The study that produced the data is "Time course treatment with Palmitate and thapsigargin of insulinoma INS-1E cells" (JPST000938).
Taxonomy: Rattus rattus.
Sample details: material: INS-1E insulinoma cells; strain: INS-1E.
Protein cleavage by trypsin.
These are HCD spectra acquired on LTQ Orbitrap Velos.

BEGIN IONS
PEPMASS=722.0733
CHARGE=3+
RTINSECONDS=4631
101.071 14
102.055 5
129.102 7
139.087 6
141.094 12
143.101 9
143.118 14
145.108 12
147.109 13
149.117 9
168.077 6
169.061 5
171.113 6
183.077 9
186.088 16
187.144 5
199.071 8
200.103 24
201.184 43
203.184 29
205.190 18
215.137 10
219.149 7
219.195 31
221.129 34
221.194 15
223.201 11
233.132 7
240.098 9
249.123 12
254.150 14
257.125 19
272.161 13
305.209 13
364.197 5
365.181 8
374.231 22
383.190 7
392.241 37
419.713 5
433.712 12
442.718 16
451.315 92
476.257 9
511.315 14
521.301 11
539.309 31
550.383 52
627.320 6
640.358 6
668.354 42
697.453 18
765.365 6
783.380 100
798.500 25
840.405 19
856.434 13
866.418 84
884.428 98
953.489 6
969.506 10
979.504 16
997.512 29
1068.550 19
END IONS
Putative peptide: [iTRAQ8plex]-SFEDTIAQGITFVK[iTRAQ8plex]
Assignment confidence: 99%
Runners-up: nothing close
Modified residues: an iTRAQ 8-plex tag on the N-terminus and an iTRAQ 8-plex tag on K14 | Theoretical neutral mass: 2163.2037 Da | Intensity explained: 70% | Cleavages seen: 11 of 13 | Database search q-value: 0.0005 | From protein: protein disulfide-isomerase (Txndc5, A0ABK0M279) | Position in protein: 331-344 | Observed mass: 2163.198 Da | Order not fixed by the main ion series: Q8-I10
Labelled peaks:
- b4, 783.38
- b5, 884.43
- y1, 451.32
- b5-H2O, 866.42
- y2, 550.38
- b3, 668.35
- b1, 392.24
- int(TF-CO), 221.13
- b2, 539.31
- b6, 997.51
- y4, 798.50
- int(AQ), 200.10
- int(AQG), 257.13
- b7, 1068.55
- y3, 697.45
- b6-H2O, 979.50
- int(QG), 186.09
- int(GIT-H2O), 254.15
- imm(Q), 101.07
- int(GI-CO), 143.12
- a2, 511.32
- a5, 856.43
- int(GIT), 272.16
- tag ion, 305.21
- int(TF), 249.12
- b2-H2O, 521.30
- int(TI), 215.14
- a6, 969.51
- b4-H2O, 765.37
- a3, 640.36
- int(GI), 171.11
- imm(E), 102.06
- int(TI-CO), 187.14